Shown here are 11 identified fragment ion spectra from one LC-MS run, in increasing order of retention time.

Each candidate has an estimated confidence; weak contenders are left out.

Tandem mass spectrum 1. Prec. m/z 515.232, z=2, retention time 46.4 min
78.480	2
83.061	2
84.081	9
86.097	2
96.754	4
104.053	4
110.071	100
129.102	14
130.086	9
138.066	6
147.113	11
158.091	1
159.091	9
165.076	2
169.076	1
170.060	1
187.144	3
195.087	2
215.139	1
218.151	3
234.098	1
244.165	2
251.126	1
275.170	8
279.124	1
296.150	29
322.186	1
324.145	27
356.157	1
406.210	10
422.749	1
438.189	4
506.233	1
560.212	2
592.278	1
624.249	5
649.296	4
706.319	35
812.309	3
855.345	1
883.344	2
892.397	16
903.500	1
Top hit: HWGGGEMGAK
Confidence: 0.99
Formula: C44H64N14O13S | Theoretical neutral mass: 1028.4498 Da | Bond coverage: 8 of 9 | Protein match: 60S ribosomal protein L7a (TRIADDRAFT_37190, B3RP05) | Precursor neutral mass: 1028.449 Da
Fragment annotation:
| m/z | ion |
|---|---|
| 147.113 | y1 |
| 218.151 | y2 |
| 275.170 | y3 |
| 406.210 | y4 |
| 592.278 | y6 |
| 649.296 | y7 |
| 706.319 | y8 |
| 892.397 | y9 |
| 324.145 | b2 |
| 438.189 | b4 |
| 624.249 | b6 |
| 812.309 | b8 |
| 883.344 | b9 |
| 129.102 | y1-H2O |
| 130.086 | y1-NH3 |
| 296.150 | a2 |
| 506.233 | parent-H2O++ |
| 84.081 | immonium K-NH3 |
| 104.053 | immonium M |
| 110.071 | immonium H |
| 159.091 | immonium W |

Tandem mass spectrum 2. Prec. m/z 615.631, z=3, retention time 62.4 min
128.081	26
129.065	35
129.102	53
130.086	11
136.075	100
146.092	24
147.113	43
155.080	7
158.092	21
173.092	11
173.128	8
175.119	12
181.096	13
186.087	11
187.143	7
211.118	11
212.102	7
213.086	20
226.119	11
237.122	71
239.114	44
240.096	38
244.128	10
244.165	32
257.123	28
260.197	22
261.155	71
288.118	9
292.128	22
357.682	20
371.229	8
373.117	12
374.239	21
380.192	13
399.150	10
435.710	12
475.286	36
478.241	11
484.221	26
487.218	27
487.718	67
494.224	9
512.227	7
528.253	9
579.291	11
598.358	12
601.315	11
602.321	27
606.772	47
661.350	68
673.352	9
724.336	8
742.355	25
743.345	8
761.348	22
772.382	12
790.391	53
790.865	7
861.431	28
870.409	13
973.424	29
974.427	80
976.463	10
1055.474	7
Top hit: GPSHVTYQNAEGETINK
Confidence: 0.99
Formula: C78H121N23O29 | Theoretical neutral mass: 1843.8701 Da | Bond coverage: 12 of 16 | Protein match: mannose-6-phosphate isomerase (TRIADDRAFT_30639, B3S7P3) | Precursor neutral mass: 1843.871 Da
Fragment annotation:
| m/z | ion |
|---|---|
| 147.113 | y1 |
| 261.155 | y2 |
| 374.239 | y3 |
| 475.286 | y4 |
| 661.350 | y6 |
| 790.391 | y7 |
| 861.431 | y8 |
| 155.080 | b2 |
| 478.241 | b5 |
| 579.291 | b6 |
| 742.355 | b7 |
| 870.409 | b8 |
| 435.710 | b8++ |
| 528.253 | b10++ |
| 129.102 | y1-H2O |
| 130.086 | y1-NH3 |
| 244.128 | y2-NH3 |
| 772.382 | y7-H2O |
| 724.336 | b7-H2O |
| 484.221 | b9-NH3++ |
| 288.118 | int. GET |
| 136.075 | immonium Y |

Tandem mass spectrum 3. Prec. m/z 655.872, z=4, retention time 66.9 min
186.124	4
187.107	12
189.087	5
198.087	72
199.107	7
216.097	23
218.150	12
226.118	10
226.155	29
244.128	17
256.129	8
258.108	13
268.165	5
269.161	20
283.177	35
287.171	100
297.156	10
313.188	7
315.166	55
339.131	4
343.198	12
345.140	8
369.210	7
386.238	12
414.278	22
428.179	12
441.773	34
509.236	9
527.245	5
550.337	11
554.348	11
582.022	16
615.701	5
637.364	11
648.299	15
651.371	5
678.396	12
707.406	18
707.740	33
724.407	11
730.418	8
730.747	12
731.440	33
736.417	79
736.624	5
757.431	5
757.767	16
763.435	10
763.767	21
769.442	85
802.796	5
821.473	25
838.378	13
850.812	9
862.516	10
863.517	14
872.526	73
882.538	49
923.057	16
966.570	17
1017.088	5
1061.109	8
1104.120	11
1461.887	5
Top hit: ASGVVSSTSTPGKPAVSPKPAATKPVAK
Confidence: 0.90
Formula: C115H198N32O37 | Theoretical neutral mass: 2619.4596 Da | Bond coverage: 13 of 27 | Protein match: C-CAP/cofactor C-like domain-containing protein (TRIADDRAFT_63338, B3S128) | Precursor neutral mass: 2619.459 Da
Fragment annotation:
| m/z | ion |
|---|---|
| 218.150 | y2 |
| 414.278 | y4 |
| 882.538 | y9 |
| 441.773 | y9++ |
| 554.348 | y11++ |
| 1461.887 | y15 |
| 731.440 | y15++ |
| 872.526 | y18++ |
| 582.022 | y18+++ |
| 923.057 | y19++ |
| 615.701 | y19+++ |
| 966.570 | y20++ |
| 1017.088 | y21++ |
| 678.396 | y21+++ |
| 707.406 | y22+++ |
| 769.442 | y24+++ |
| 821.473 | y26+++ |
| 216.097 | b3 |
| 315.166 | b4 |
| 1104.120 | b24++ |
| 736.417 | b24+++ |
| 863.517 | y18-H2O++ |
| 198.087 | b3-H2O |
| 297.156 | b4-H2O |
| 287.171 | a4 |
| 651.371 | parent-H2O++++ |
| 186.124 | int. GK |
| 187.107 | int. VS |
| 189.087 | int. ST |
| 199.107 | int. TP |
| 226.118 | int. SGV-H2O |
| 226.155 | int. KP |
| 244.128 | int. SGV |
| 256.129 | int. TPG |
| 268.165 | int. PAV |
| 283.177 | int. PGK |
| 313.188 | int. SPK |
| 343.198 | int. SGVV |
| 550.337 | int. PGKPAV |
| 707.740 | y22+++ isotope |

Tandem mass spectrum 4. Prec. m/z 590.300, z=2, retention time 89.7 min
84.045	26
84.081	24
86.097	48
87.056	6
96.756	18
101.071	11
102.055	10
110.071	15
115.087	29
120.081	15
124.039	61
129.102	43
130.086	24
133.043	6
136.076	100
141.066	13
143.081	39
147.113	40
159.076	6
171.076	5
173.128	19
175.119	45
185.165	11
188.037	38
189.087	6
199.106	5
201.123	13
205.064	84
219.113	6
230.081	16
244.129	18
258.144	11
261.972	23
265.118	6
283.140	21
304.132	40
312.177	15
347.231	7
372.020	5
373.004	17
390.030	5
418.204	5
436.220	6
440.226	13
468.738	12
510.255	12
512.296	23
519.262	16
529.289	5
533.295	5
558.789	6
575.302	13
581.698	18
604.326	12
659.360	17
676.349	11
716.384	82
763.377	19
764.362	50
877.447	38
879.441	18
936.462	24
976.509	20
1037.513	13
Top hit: AATGYGFSIHR
Confidence: 0.99
Formula: C53H78N16O15 | Theoretical neutral mass: 1178.5833 Da | Bond coverage: 8 of 10 | Protein match: PDZ domain-containing protein (TRIADDRAFT_52081, B3RLQ2) | Precursor neutral mass: 1178.585 Da
Fragment annotation:
| m/z | ion |
|---|---|
| 175.119 | y1 |
| 312.177 | y2 |
| 512.296 | y4 |
| 659.360 | y5 |
| 716.384 | y6 |
| 879.441 | y7 |
| 440.226 | y7++ |
| 936.462 | y8 |
| 468.738 | y8++ |
| 1037.513 | y9 |
| 519.262 | y9++ |
| 143.081 | b2 |
| 244.129 | b3 |
| 510.255 | y9-H2O++ |
| 283.140 | b4-H2O |
| 115.087 | a2 |
| 141.066 | int. TG-H2O |
| 159.076 | int. TG |
| 173.128 | int. SI-CO |
| 201.123 | int. SI |
| 86.097 | immonium L/I |
| 110.071 | immonium H |
| 120.081 | immonium F |
| 136.076 | immonium Y |
Further peaks fit a co-eluting peptide: GM(+15.99)VLC(+57.02)AADTVK (2+), giving y1 147.113, b2 205.064, b3 304.132, y3 347.231, y5 533.295, y6 604.326, y7 764.362, y8 877.447, y9 976.509

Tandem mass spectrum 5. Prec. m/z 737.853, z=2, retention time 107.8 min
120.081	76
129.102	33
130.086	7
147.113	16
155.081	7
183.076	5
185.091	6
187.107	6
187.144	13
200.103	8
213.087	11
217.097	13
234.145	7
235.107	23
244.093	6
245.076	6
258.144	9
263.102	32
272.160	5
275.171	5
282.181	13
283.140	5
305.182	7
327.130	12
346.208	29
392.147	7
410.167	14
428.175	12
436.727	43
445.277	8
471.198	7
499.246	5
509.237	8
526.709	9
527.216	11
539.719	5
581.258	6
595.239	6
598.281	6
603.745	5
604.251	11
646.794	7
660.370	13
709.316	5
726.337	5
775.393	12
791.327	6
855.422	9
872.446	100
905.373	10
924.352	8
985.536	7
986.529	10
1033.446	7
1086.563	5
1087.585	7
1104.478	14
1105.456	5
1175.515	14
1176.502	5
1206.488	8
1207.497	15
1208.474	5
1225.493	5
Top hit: VSIAAQNC(+57.02)YYASK
Confidence: 0.90
Formula: C64H99N17O21S | Theoretical neutral mass: 1473.6922 Da | Bond coverage: 7 of 12 | Protein match: Triosephosphate isomerase (TRIADDRAFT_38509, B3SCI7) | Precursor neutral mass: 1473.691 Da
Fragment annotation:
| m/z | ion |
|---|---|
| 147.113 | y1 |
| 234.145 | y2 |
| 305.182 | y3 |
| 1033.446 | y8 |
| 1104.478 | y9 |
| 1175.515 | y10 |
| 187.107 | b2 |
| 129.102 | y1-H2O |
| 130.086 | y1-NH3 |
| 282.181 | b3-H2O |
Further peaks fit a co-eluting peptide: FDEDKSSDQATLPDNTVAQK (3+), giving b2 263.102, y2 275.171, y3 346.208, b3 392.147, y4 445.277, y6 660.370, y7 775.393, y8 872.446, b8 924.352, y9 985.536

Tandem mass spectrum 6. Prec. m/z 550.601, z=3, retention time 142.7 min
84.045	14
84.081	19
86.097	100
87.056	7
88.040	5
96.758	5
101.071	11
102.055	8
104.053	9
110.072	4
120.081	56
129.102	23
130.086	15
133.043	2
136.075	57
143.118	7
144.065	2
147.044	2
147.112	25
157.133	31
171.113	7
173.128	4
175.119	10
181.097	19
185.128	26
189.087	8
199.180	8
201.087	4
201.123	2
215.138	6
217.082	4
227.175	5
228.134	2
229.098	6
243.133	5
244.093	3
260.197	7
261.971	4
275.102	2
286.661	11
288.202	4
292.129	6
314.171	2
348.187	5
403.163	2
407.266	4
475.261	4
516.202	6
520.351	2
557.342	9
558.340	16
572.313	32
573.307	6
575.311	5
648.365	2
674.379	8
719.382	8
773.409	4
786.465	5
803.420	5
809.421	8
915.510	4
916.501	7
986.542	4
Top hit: DTNNAVSTQFPSNVR
Confidence: 0.90
Formula: C68H108N22O26 | Theoretical neutral mass: 1648.7805 Da | Bond coverage: 6 of 14 | Protein match: Ig-like domain-containing protein (TRIADDRAFT_55979, B3RTM6) | Precursor neutral mass: 1648.781 Da
Fragment annotation:
| m/z | ion |
|---|---|
| 175.119 | y1 |
| 475.261 | y4 |
| 572.313 | y5 |
| 286.661 | y5++ |
| 719.382 | y6 |
| 217.082 | b2 |
| 516.202 | b5 |
| 88.040 | a1 |
| 189.087 | a2 |
| 84.045 | immonium Q-NH3 |
| 87.056 | immonium N |
| 101.071 | immonium Q |
| 120.081 | immonium F |

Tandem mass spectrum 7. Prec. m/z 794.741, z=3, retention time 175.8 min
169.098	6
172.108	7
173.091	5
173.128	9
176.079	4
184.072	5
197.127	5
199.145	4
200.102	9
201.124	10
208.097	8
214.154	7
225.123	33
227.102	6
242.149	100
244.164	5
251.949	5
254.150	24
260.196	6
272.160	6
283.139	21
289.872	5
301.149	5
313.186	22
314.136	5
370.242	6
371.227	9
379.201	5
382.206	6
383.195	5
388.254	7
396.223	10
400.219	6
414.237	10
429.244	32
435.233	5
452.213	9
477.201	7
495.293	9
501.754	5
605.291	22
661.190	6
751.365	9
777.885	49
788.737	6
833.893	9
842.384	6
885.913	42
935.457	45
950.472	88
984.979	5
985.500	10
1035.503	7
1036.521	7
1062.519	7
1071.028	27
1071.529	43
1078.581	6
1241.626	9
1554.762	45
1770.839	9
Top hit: IQATVVSEPESYKPGMNYQIK
Confidence: 0.99
Formula: C106H168N26O34S | Theoretical neutral mass: 2381.1937 Da | Bond coverage: 11 of 20 | Protein match: Alpha-2-macroglobulin domain-containing protein (TRIADDRAFT_63880, B3RVT6) | Precursor neutral mass: 2381.201 Da
Fragment annotation:
| m/z | ion |
|---|---|
| 260.196 | y2 |
| 388.254 | y3 |
| 950.472 | y8 |
| 1078.581 | y9 |
| 1241.626 | y10 |
| 1554.762 | y13 |
| 777.885 | y13++ |
| 1770.839 | y15 |
| 885.913 | y15++ |
| 935.457 | y16++ |
| 984.979 | y17++ |
| 1035.503 | y18++ |
| 1071.028 | y19++ |
| 242.149 | b2 |
| 313.186 | b3 |
| 414.237 | b4 |
| 370.242 | y3-H2O |
| 371.227 | y3-NH3 |
| 833.893 | y14-NH3++ |
| 1062.519 | y19-NH3++ |
| 225.123 | b2-NH3 |
| 396.223 | b4-H2O |
| 495.293 | b5-H2O |
| 1036.521 | b10-H2O |
| 214.154 | a2 |
| 788.737 | parent-H2O+++ |
| 172.108 | int. QA-CO |
| 173.091 | int. AT |
| 173.128 | int. TV-CO |
| 199.145 | int. VV |
| 200.102 | int. QA |
| 201.124 | int. TV |
| 227.102 | int. EP |
| 254.150 | int. ATV-H2O |
| 272.160 | int. ATV |
| 283.139 | int. QAT-H2O |
| 301.149 | int. QAT |
| 314.136 | int. SEP |
| 400.219 | int. QATV |
| 605.291 | int. PESYK |
| 1071.529 | y19++ isotope |

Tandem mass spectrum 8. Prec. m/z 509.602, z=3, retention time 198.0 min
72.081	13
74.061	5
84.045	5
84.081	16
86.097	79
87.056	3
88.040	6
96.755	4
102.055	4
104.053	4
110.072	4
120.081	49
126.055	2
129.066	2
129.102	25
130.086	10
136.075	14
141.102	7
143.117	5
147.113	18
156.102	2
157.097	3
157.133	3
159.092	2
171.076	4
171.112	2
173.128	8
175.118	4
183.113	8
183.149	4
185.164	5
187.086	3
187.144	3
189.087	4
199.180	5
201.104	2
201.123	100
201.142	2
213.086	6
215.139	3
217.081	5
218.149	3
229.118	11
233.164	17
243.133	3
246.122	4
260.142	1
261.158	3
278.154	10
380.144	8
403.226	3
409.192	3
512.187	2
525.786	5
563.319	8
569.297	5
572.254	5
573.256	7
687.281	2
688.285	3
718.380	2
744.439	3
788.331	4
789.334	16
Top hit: FLESPDFKPFTAK
Confidence: 0.99
Formula: C74H107N15O20 | Theoretical neutral mass: 1525.7817 Da | Bond coverage: 6 of 12 | Protein match: Serine/threonine protein phosphatase 2A regulatory subunit (TRIADDRAFT_57312, B3RZ35) | Precursor neutral mass: 1525.784 Da
Fragment annotation:
| m/z | ion |
|---|---|
| 147.113 | y1 |
| 74.061 | y1++ |
| 218.149 | y2 |
| 563.319 | y5 |
| 525.786 | y9++ |
| 569.297 | y10++ |
| 261.158 | b2 |
| 129.102 | y1-H2O |
| 130.086 | y1-NH3 |
| 201.123 | y2-NH3 |
| 233.164 | a2 |
| 189.087 | int. ES-CO |
| 213.086 | int. PD |
| 215.139 | int. LE-CO |
| 217.081 | int. ES |
| 243.133 | int. LE |
| 84.045 | immonium E-H2O |
| 84.081 | immonium K-NH3 |
| 86.097 | immonium L/I |
| 88.040 | immonium D |
| 102.055 | immonium E |
| 120.081 | immonium F |
Further peaks fit a co-eluting peptide: DLTDYMMK (2+), giving b2 229.118, y2 278.154, y3 409.192, y4 572.254, y5 687.281, y6 788.331

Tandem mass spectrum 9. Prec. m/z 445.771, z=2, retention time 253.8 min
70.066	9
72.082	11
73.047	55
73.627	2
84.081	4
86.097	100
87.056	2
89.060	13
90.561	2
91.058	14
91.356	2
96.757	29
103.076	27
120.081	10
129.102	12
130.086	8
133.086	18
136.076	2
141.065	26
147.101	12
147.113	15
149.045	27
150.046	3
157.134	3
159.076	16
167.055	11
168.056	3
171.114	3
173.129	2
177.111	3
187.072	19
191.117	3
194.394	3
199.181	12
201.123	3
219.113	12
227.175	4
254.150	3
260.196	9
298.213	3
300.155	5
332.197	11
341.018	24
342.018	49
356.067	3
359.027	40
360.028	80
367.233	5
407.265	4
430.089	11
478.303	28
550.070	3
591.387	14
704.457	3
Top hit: ADLIAFLK
Confidence: 0.99
Formula: C43H71N9O11 | Theoretical neutral mass: 889.5273 Da | Bond coverage: 6 of 7 | Protein match: Cytochrome c domain-containing protein (TRIADDRAFT_37186, B3RNR9) | Precursor neutral mass: 889.527 Da
Fragment annotation:
| m/z | ion |
|---|---|
| 147.113 | y1 |
| 260.196 | y2 |
| 407.265 | y3 |
| 478.303 | y4 |
| 591.387 | y5 |
| 187.072 | b2 |
| 300.155 | b3 |
| 129.102 | y1-H2O |
| 130.086 | y1-NH3 |
| 159.076 | a2 |
| 298.213 | int. LIA |
| 332.197 | int. IAF |
| 84.081 | immonium K-NH3 |
| 86.097 | immonium L/I |
| 120.081 | immonium F |

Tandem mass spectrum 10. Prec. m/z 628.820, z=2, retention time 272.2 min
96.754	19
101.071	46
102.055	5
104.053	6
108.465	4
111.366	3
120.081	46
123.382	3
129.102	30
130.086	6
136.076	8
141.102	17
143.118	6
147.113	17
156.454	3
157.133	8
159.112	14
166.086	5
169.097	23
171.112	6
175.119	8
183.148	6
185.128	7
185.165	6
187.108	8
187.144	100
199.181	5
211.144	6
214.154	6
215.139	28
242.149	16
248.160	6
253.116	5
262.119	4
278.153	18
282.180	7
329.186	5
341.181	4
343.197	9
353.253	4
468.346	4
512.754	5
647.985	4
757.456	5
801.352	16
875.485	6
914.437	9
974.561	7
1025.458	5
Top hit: TLQIFNFDMK
Confidence: 0.99
Formula: C58H89N13O16S | Theoretical neutral mass: 1255.6271 Da | Bond coverage: 5 of 9 | Protein match: Clathrin heavy chain (TRIADDRAFT_51044, B3SAN9) | Precursor neutral mass: 1255.625 Da
Fragment annotation:
| m/z | ion |
|---|---|
| 147.113 | y1 |
| 278.153 | y2 |
| 801.352 | y6 |
| 914.437 | y7 |
| 215.139 | b2 |
| 343.197 | b3 |
| 129.102 | y1-H2O |
| 130.086 | y1-NH3 |
| 512.754 | y8-H2O++ |
| 187.144 | a2 |
| 214.154 | int. LQ-CO |
| 242.149 | int. LQ |
| 262.119 | int. FN |
| 101.071 | immonium Q |
| 104.053 | immonium M |
| 120.081 | immonium F |

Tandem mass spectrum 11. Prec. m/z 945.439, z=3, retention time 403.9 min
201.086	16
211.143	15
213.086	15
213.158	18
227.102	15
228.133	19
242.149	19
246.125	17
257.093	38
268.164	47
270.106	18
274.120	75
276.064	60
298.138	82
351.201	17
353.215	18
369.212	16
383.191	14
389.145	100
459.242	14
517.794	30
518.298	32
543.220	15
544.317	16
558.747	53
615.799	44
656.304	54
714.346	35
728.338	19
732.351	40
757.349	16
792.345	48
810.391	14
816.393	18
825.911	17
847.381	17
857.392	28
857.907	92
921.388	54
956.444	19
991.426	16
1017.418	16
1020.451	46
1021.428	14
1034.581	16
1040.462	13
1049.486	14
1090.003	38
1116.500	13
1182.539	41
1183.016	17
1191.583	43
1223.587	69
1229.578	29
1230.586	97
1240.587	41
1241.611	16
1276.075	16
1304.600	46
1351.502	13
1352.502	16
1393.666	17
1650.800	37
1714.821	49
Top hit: LC(+57.02)DPGLTSFEPEALGNLVEGM(+15.99)EFHR
Confidence: 0.90
Formula: C123H188N32O41S2 | Theoretical neutral mass: 2833.3051 Da | Bond coverage: 11 of 24 | Protein match: calcium/calmodulin-dependent protein kinase (TRIADDRAFT_50756, B3S632) | Precursor neutral mass: 2833.295 Da
Fragment annotation:
| m/z | ion |
|---|---|
| 459.242 | y3 |
| 792.345 | y6 |
| 921.388 | y7 |
| 1020.451 | y8 |
| 1304.600 | y11 |
| 1714.821 | y15 |
| 857.907 | y15++ |
| 1090.003 | y19++ |
| 1223.587 | y22++ |
| 274.120 | b2 |
| 389.145 | b3 |
| 543.220 | b5 |
| 656.304 | b6 |
| 757.349 | b7 |
| 1116.500 | y9-NH3 |
| 1229.578 | y10-H2O |
| 825.911 | y15-CH4SO++ |
| 1191.583 | y22-CH4SO++ |
| 246.125 | a2 |
| 242.149 | int. ALG |
| 268.164 | int. PGL |
| 270.106 | int. DPG |
| 298.138 | int. PEA |
| 369.212 | int. PGLT |
| 383.191 | int. DPGL |

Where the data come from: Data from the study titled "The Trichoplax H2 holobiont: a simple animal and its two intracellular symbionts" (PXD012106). The sample comes from Trichoplax sp. H2. Recorded for this sample: material: whole animals. Enzyme used for proteolysis: trypsin. Instrument used: Q Exactive. Fragmentation used: HCD.